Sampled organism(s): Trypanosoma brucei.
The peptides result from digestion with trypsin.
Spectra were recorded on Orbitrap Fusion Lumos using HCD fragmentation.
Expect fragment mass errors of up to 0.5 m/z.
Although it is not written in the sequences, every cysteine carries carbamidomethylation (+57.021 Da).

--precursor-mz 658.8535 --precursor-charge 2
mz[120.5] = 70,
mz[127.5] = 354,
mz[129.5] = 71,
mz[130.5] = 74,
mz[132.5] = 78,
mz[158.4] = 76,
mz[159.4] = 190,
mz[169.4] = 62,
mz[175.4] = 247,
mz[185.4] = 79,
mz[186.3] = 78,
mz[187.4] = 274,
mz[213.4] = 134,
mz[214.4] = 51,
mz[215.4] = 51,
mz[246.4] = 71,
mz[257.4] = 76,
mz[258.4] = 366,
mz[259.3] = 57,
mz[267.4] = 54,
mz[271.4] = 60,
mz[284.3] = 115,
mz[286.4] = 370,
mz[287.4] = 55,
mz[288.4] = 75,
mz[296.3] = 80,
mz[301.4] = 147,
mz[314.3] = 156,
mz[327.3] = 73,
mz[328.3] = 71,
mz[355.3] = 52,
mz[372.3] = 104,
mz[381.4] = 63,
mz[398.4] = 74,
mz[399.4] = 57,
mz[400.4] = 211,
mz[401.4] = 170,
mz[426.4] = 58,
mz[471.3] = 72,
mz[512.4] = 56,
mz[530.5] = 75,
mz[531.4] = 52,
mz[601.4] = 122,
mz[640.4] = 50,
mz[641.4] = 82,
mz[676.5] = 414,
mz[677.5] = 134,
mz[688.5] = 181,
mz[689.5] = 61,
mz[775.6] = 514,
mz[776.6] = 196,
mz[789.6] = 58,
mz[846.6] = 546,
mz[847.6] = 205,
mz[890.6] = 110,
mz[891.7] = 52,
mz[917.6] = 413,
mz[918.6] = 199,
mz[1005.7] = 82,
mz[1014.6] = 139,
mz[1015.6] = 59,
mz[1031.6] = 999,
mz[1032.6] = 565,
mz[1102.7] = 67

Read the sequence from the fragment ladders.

The precursor sits at m/z 658.8535 with charge 2+, so the neutral mass is 1315.692 Da.

y ladder (C-terminus first), start = water + proton (19.018):
y1 175.4: +156.4 = R
y2 288.4: +113.0 = L/I
y3 401.4: +113.0 = L/I
y4 530.5: +129.1 = E
y5 601.4: +70.9 = A
y6 688.5: +87.1 = S
y7 775.6: +87.1 = S
y8 846.6: +71.0 = A
y9 917.6: +71.0 = A
y10 1031.6: +114.0 = N
Delta (MH+ - last y): 285.1 = possibly E + R, or V + W

For the b series, read from the N-terminus and start from a proton (1.007):
b2 286.4: +285.4 = possibly E + R, or V + W
b3 400.4: +114.0 = N
b4 471.3: +70.9 = A

Sequence with mass gaps: <285.4>NAASSAELLR. L stands for leucine or isoleucine, which have the same mass.

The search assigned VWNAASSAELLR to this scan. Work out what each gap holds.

Gap 285.4 -> VW (285.148)
Calculated mass 1315.688 Da; observed 1315.692 Da.

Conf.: 99%
Assigned peaks: {"immonium W": 159.4, "y1+": 175.4, "a2+": 258.4, "b2+": 286.4, "y2+": 288.4, "a3+": 372.3, "b3+": 400.4, "y3+": 401.4, "b4+": 471.3, "y4-H2O+": 512.4, "y4+": 530.5, "y5+": 601.4, "y6+": 688.5, "y6+ 13C": 689.5, "y7+": 775.6, "y7+ 13C": 776.6, "y8+": 846.6, "y8+ 13C": 847.6, "y9+": 917.6, "y9+ 13C": 918.6, "y10-NH3+": 1014.6, "y10-NH3+ 13C": 1015.6, "y10+": 1031.6, "y10+ 13C": 1032.6}